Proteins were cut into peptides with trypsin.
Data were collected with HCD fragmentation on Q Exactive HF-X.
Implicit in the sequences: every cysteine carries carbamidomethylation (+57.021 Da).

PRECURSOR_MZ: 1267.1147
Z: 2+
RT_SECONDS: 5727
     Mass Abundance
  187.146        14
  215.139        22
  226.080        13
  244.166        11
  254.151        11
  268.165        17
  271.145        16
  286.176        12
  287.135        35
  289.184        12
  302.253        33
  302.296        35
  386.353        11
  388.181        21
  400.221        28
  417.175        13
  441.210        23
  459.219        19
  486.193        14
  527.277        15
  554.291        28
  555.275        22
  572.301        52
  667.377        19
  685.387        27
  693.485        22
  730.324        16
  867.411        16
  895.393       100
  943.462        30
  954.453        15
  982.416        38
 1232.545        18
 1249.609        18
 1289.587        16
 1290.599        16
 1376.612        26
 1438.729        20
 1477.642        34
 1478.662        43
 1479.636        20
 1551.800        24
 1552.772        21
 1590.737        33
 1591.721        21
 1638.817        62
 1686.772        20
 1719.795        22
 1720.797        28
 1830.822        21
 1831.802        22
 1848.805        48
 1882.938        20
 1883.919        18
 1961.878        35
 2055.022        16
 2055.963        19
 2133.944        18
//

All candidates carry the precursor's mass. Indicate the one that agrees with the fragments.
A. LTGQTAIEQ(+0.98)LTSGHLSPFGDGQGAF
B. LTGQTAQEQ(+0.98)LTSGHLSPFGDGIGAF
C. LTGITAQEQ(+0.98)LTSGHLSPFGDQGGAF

LTGQTAIEQ(+0.98)LTSGHLSPFGDGQGAF, listed as A. A count of matched b and y ions gives 19 for A, 3 for B and 17 for C.

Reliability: almost certain, 98%
Fragment annotation:
a2 187.146
b2 215.139
a3 244.166
b3-H2O 254.151
TAI-H2O internal 268.165
TAI internal 286.176
TGQ internal 287.135
TGQT internal 388.181
b4 400.221
PFGD internal 417.175
b6-H2O 554.291
b6-NH3 555.275
b6 572.301
b7-H2O 667.377
b7 685.387
y15-H2O^2 730.324
y9 895.393
b9 943.462
y10 982.416
y12 1232.545
y13 1289.587
y13 iso1 1290.599
y14 1376.612
b14 1438.729
y15 1477.642
b15 1551.800
y16 1590.737
b16 1638.817
y17 1719.795
y17 iso1 1720.797
y18-H2O 1830.822
y18-NH3 1831.802
y18 1848.805
b18 1882.938
b20 2055.022